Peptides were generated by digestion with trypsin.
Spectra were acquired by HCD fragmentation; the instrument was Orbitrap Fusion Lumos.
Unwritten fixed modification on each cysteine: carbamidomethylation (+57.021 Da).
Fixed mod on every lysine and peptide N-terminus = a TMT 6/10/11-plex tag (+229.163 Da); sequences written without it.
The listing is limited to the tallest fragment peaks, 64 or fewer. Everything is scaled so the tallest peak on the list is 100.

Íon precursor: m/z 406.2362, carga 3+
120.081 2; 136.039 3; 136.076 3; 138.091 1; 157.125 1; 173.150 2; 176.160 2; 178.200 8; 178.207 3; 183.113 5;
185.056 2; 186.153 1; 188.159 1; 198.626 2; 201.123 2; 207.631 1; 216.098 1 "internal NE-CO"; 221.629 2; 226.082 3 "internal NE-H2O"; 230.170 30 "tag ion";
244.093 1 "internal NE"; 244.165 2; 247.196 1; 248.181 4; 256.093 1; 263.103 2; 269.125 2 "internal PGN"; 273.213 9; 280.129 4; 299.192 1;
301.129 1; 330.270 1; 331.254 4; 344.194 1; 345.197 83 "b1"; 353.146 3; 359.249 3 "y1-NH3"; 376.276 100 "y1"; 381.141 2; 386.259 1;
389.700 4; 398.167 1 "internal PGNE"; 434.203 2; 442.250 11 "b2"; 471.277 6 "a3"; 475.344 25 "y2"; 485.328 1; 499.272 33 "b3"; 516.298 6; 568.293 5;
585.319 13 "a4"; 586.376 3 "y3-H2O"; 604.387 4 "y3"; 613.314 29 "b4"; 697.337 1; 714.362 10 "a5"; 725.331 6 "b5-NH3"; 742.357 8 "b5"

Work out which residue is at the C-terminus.
K (lysine).

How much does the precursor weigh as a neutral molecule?
1215.687 Da, where the mass equals 3 times (m/z − 1.00728).

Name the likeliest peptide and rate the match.
1. DPGNEVK | 0.99

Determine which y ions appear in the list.
y1, y2 and y3.